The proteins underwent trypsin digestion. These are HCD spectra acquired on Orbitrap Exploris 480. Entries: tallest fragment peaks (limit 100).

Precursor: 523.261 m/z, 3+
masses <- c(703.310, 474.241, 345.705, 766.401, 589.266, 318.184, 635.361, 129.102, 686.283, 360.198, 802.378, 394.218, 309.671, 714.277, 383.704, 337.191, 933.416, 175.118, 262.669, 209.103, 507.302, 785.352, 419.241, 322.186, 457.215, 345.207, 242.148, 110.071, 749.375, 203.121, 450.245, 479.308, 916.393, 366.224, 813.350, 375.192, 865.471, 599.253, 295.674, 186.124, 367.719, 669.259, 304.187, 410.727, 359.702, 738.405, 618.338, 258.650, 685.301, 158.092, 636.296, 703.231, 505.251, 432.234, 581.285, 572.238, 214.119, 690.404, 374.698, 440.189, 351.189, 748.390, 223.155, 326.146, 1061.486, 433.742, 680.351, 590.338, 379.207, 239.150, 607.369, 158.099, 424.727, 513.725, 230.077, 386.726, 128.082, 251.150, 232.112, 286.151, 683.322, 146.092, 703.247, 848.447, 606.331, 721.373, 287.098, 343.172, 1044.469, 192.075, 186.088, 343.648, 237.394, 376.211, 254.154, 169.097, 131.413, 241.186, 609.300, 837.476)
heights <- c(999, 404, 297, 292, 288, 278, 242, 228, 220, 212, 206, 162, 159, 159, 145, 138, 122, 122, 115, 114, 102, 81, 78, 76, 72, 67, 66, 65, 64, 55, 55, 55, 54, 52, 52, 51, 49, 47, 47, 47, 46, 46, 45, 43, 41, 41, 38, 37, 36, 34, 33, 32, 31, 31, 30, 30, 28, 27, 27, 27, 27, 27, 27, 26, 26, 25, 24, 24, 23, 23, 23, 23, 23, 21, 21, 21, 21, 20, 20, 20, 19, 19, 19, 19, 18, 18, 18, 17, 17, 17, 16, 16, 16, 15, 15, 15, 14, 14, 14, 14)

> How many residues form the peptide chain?
Length: 14 residues.

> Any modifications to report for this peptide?
None.

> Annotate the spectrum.
175.12 [y1 +R]; 360.20 [y3 +GQ]; 474.24 [y4 +N]; 589.27 [y5 +D]; 703.31 [y6 +N]; 802.38 [y7 +V]; 933.42 [y8 +M]; 1061.49 [y9 +Q]; 186.12 [b2 +GK]; 394.22 [b4 +AH]; 507.30 [b5 +I]; 254.15 [b5^2]; 635.36 [b6 +Q]; 318.18 [b6^2]; 766.40 [b7 +M]; 383.70 [b7^2]; 865.47 [b8 +V]; 158.09 [y1-NH3]; 286.15 [y2-NH3]; 343.17 [y3-NH3]; 457.22 [y4-NH3]; 572.24 [y5-NH3]; 685.30 [y6-H2O]; 686.28 [y6-NH3]; 343.65 [y6-NH3^2]; 785.35 [y7-NH3]; 916.39 [y8-NH3]; 683.32 [y12-NH3^2]; 169.10 [b2-NH3]; 239.15 [b3-H2O]; 376.21 [b4-H2O]; 618.34 [b6-NH3]; 309.67 [b6-NH3^2]; 748.39 [b7-H2O]; 749.38 [b7-NH3]; 374.70 [b7-H2O^2]; 375.19 [b7-NH3^2]; 848.45 [b8-NH3]; 424.73 [b8-NH3^2]; 366.22 [a4]; 479.31 [a5]; 607.37 [a6]; 738.41 [a7]; 837.48 [a8]; 186.09 [internal GQ]; 209.10 [internal AH]; 214.12 [internal VN]; 223.16 [internal HI-CO]; 230.08 [internal ND]; 242.15 [internal IQ]; 251.15 [internal HI]; 287.10 [internal DNG]; 322.19 [internal AHI]; 379.21 [internal HIQ]; 450.25 [internal AHIQ]; 110.07 [imm H]

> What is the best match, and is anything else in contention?
GKAHIQMVNDNGQR (high, 99%)